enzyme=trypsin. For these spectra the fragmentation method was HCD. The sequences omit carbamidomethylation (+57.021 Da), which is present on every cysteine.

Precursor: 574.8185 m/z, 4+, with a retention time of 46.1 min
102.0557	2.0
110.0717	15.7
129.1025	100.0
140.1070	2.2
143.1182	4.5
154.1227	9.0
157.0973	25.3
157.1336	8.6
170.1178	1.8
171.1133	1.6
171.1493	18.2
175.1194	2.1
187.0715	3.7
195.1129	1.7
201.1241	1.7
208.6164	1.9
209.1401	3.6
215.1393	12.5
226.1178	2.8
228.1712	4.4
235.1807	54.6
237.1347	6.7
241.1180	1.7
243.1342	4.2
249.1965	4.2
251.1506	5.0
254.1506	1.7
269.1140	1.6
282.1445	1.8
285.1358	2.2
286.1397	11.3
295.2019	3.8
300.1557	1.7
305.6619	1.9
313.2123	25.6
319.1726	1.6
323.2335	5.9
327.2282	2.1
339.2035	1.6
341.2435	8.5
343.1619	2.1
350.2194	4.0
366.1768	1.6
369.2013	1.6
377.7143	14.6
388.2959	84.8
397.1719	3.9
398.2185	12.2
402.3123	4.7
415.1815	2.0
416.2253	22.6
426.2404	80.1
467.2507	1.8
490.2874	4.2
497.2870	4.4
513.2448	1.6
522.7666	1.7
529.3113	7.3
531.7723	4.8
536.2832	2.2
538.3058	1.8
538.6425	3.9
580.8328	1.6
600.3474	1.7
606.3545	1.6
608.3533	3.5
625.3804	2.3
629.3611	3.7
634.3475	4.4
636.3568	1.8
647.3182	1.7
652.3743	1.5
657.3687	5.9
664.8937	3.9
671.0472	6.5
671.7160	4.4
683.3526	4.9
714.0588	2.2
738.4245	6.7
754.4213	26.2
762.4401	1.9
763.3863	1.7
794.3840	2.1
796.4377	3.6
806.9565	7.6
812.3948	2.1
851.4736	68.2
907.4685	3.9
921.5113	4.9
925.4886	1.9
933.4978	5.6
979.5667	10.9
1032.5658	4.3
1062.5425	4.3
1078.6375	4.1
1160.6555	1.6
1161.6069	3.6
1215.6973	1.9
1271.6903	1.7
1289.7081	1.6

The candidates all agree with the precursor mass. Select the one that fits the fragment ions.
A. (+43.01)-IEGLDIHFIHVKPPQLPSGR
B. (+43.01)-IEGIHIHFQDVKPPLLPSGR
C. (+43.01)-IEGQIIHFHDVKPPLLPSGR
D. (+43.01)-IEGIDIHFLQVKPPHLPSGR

Candidate A.

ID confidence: good
Peaks accounted for:
102.0557	immonium E
110.0717	immonium H
129.1025	a1
143.1182	GL-CO internal
157.0973	b1
171.1133	GL internal
175.1194	y1
187.0715	EG internal
195.1129	PP internal
208.6164	y4^2
209.1401	HV-CO internal
226.1178	PQ internal
228.1712	VK internal
237.1347	HV internal
251.1506	IH internal
282.1445	EGL-H2O internal
285.1358	HF internal
286.1397	b2
300.1557	EGL internal
319.1726	y3
339.2035	PQL internal
343.1619	b3
350.2194	IHV internal
366.1768	DIH internal
369.2013	y7-NH3^2
377.7143	y7^2
398.2185	y4-H2O
415.1815	EGLD internal
416.2253	y4
426.2404	y8^2
490.2874	y9^2
497.2870	FIHV internal
513.2448	DIHF internal
529.3113	y5
538.3058	y14^3
608.3533	y11^2
657.3687	y6
664.8937	y12^2
671.0472	y18^3
714.0588	y19^3
738.4245	y13^2
754.4213	y7
806.9565	y14^2
851.4736	y8
979.5667	y9
1078.6375	y10
1215.6973	y11